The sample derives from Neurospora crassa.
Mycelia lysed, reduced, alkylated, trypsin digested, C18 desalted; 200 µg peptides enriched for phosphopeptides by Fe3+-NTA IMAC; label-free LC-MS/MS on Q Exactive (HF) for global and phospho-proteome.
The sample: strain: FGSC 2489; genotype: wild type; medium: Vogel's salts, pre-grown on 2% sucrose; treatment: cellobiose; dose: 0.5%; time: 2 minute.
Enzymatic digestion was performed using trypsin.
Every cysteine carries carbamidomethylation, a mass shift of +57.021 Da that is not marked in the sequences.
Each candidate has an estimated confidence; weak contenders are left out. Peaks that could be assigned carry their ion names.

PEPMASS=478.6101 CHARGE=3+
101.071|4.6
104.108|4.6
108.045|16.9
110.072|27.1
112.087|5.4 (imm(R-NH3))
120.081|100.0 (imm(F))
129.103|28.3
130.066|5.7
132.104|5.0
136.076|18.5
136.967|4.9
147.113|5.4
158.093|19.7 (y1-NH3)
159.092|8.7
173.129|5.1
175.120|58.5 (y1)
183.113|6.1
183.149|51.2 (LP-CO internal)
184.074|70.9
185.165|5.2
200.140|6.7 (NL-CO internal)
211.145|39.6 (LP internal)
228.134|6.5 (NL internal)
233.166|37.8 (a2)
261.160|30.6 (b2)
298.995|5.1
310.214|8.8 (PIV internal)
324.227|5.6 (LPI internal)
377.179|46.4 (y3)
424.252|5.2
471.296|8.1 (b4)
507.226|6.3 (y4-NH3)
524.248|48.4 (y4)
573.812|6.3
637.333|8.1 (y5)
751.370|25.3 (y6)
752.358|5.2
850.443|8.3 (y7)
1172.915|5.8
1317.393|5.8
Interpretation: LFLPIVNLFSDR (prob. 99%)
Modified residues: none
Molecular formula: C69H108N16O17
Calculated monoisotopic mass: 1432.8078 Da
Share of listed intensity explained: 68%
Bonds covered: 8 of 11
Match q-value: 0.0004
Protein match: MutT/nudix family protein (NCU02895, Q7SHK9)
Protein positions: 134-145
Observed mass: 1432.808 Da
Order not fixed by the main ion series: L1-F2, L3-P4, S10-D11